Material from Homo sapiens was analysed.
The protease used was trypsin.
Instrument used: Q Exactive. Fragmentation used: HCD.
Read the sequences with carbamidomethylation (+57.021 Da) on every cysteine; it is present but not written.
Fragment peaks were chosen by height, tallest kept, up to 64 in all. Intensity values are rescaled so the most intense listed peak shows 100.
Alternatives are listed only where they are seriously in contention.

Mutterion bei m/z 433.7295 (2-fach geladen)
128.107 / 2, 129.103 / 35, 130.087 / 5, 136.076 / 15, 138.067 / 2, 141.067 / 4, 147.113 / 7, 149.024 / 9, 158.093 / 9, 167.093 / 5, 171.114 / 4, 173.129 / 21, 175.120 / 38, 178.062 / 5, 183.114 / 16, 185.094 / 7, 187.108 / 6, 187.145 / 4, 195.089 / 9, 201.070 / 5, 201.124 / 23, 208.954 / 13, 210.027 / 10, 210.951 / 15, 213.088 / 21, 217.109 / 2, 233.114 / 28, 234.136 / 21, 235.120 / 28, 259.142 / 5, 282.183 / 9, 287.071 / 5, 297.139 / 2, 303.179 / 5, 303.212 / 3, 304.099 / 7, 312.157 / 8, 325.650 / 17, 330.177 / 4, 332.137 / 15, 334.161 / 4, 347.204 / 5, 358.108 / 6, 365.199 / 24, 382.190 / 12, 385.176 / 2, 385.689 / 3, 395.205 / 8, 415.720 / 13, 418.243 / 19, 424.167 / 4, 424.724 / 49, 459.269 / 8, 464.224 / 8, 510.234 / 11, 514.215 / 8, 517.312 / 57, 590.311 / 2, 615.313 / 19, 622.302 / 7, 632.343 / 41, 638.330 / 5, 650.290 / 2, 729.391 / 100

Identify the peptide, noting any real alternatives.
HPDVAATR (confident)

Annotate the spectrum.
y1 175.120
y3 347.204
y4 418.243
y5 517.312
y6 632.343
y7 729.391
y7++ 365.199
b2 235.120
y1-NH3 158.093
y2-NH3 259.142
y3-NH3 330.177
y6-NH3 615.313
b2-H2O 217.109
b3-H2O 332.137
parent-H2O++ 424.724
internal VA 171.114
internal PD-CO 185.094
internal PD 213.088
internal PDV 312.157

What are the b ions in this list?
b2.

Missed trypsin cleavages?
No missed cleavages.